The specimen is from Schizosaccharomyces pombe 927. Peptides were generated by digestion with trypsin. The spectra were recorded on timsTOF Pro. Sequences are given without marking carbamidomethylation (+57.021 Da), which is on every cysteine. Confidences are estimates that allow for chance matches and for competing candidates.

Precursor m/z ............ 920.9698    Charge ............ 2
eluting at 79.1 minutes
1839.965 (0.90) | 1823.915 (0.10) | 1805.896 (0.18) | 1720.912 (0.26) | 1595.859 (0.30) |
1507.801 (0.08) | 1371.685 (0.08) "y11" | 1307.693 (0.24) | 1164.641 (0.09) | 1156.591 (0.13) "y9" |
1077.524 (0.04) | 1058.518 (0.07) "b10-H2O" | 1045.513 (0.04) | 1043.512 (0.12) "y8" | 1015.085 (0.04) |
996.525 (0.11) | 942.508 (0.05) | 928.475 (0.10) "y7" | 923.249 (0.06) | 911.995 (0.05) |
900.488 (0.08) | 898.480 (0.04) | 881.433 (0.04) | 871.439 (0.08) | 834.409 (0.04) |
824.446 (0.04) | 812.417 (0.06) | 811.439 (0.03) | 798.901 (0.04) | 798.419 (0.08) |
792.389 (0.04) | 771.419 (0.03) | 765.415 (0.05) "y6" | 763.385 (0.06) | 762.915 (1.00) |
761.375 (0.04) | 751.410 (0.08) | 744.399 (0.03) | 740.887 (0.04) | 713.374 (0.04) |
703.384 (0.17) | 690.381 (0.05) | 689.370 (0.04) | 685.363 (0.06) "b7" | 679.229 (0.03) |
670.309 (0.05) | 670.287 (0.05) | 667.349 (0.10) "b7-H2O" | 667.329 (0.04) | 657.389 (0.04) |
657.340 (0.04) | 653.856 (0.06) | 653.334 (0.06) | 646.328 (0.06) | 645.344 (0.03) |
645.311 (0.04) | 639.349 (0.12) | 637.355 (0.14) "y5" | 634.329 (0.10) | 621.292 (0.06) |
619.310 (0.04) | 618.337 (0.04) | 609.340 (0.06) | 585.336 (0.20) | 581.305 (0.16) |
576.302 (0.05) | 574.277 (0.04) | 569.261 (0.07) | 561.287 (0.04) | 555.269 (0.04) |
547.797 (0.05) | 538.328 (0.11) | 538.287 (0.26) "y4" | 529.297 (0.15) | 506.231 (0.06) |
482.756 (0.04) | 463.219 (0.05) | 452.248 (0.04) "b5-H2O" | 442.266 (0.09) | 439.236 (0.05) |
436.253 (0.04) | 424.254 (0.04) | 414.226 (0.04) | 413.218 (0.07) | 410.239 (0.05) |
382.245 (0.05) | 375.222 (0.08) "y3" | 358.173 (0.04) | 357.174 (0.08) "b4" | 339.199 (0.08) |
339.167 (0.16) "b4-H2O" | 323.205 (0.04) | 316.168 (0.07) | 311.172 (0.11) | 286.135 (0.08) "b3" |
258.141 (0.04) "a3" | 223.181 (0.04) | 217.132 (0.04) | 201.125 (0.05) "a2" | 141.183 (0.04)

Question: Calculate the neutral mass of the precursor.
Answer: 1839.925 Da; that is (m/z − 1.00728) times 2.

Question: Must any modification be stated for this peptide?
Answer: No, nothing to report.

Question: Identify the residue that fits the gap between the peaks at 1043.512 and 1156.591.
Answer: Here the gap is 113.079, a match for leucine or isoleucine (L/I) with its residue mass of 113.084.

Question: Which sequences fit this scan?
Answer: EVGALNTLDYQVYVEK (firm, 99%)